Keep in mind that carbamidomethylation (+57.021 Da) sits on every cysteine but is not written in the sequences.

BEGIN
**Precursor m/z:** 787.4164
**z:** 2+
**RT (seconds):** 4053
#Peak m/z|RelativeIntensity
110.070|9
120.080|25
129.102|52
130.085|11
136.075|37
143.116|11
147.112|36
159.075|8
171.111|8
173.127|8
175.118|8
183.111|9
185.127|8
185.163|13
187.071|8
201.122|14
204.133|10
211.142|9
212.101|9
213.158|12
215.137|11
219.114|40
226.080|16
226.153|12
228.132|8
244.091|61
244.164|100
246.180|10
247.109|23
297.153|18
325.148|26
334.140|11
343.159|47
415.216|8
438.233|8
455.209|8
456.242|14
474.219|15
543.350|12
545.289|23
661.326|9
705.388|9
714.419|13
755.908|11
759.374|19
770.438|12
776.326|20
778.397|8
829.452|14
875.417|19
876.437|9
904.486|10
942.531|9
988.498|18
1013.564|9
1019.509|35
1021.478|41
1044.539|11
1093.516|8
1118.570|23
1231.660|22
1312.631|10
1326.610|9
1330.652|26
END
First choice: ENVLVDQAFAKDPK, probability 99%
Formula: C70H112N18O23 | Calculated monoisotopic mass: 1572.8148 Da | Intensity explained: 49% | Observed mass: 1572.818 Da | Residues the ladder does not order: E1-N2, Q7-A8, F9-D12
Peak identities: 120.080 = imm(F), 129.102 = y1-H2O, 130.085 = y1-NH3, 147.112 = y1, 185.163 = VL-CO internal, 213.158 = VL internal, 226.080 = b2-H2O, 226.153 = y2-H2O, 244.091 = b2, 244.164 = y2, 325.148 = b3-H2O, 343.159 = b3, 438.233 = b4-H2O, 456.242 = b4, 705.388 = y6, 778.397 = precursor-H2O++, 904.486 = y8, 1019.509 = y9, 1118.570 = y10, 1231.660 = y11, 1330.652 = b12

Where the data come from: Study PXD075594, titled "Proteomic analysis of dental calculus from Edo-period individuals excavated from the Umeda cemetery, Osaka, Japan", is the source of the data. Sample conditions: organism: Homo sapiens; material: dental calculus (archaeological). Enzyme: trypsin. Instrument: Q Exactive Plus; fragmentation: HCD.